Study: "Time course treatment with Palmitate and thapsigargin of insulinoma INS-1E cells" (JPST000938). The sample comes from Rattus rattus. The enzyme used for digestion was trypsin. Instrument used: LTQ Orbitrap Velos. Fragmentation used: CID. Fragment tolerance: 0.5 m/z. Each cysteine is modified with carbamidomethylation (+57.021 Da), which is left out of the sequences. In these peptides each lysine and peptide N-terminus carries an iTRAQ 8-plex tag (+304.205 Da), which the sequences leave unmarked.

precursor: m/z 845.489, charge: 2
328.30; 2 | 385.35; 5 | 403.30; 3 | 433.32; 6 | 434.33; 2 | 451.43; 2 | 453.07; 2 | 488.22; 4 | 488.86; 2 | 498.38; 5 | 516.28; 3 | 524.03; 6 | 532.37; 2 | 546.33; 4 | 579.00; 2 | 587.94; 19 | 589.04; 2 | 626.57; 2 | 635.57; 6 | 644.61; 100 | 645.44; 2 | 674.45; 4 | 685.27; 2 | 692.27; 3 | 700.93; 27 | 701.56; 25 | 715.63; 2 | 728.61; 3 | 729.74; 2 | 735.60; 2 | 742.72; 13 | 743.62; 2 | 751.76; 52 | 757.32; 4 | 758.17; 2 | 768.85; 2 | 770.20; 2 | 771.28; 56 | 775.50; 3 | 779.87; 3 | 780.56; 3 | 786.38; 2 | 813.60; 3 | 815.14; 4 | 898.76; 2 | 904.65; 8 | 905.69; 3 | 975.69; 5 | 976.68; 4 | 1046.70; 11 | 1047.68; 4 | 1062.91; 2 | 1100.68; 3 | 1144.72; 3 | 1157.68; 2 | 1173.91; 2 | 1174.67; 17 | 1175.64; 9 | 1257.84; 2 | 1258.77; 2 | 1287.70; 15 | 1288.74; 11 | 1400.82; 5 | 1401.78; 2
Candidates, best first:
1. QIQTEAAQLLTGL - 0.99
Mods: only the fixed ones | Formula: C67[13C]7H128N19[15N]O24 | Explained intensity: 48% | Bond coverage: 10 of 12 | Source protein: Regulator of microtubule dynamics protein 1 (Rmdn1, Q4G069) | Location: 298-310 | Measured neutral mass: 1688.963 Da
Matched peaks: 403.30 -> y4, 516.28 -> y5, 644.61 -> y6, 715.63 -> y7, 786.38 -> y8, 1144.72 -> y11, 1257.84 -> y12, 433.32 -> b1, 546.33 -> b2, 674.45 -> b3, 775.50 -> b4, 904.65 -> b5, 975.69 -> b6, 1046.70 -> b7, 1174.67 -> b8, 1287.70 -> b9, 1400.82 -> b10, 385.35 -> y4-H2O, 498.38 -> y5-H2O, 626.57 -> y6-H2O, 434.33 -> b1 iso1, 645.44 -> y6 iso1, 905.69 -> b5 iso1, 976.68 -> b6 iso1, 1047.68 -> b7 iso1, 1175.64 -> b8 iso1, 1258.77 -> y12 iso1, 1288.74 -> b9 iso1, 1401.78 -> b10 iso1